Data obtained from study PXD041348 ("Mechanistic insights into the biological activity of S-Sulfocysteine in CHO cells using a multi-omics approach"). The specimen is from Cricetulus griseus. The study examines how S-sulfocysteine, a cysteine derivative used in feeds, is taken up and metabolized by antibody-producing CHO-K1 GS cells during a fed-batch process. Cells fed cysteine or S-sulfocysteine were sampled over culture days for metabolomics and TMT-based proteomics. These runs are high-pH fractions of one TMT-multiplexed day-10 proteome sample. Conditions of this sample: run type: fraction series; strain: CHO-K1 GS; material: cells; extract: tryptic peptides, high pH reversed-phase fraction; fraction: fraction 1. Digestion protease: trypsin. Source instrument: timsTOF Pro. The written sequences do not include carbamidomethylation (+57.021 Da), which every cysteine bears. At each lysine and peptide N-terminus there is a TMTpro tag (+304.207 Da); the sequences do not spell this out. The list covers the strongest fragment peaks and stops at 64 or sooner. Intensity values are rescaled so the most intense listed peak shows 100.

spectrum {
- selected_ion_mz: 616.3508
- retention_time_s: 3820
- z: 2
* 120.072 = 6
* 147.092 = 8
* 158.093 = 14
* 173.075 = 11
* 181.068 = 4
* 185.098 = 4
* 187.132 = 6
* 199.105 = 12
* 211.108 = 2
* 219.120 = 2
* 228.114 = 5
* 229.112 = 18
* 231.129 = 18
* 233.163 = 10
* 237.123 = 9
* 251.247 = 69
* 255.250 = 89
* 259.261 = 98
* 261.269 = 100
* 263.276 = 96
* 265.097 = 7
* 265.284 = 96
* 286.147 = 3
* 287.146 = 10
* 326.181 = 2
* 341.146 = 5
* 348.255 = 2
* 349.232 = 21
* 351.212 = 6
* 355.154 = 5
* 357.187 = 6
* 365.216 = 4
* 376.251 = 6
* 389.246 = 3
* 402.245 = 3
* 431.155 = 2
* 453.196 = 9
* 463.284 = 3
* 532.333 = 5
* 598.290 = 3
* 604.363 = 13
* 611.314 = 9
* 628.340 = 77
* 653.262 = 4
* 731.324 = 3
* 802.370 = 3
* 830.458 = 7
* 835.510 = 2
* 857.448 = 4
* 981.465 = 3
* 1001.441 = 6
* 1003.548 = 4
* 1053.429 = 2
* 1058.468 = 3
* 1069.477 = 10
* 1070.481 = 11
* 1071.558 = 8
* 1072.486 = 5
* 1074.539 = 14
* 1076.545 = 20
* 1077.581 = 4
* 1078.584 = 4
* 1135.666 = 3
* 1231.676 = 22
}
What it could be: unassigned
Measured neutral mass: 1230.687 Da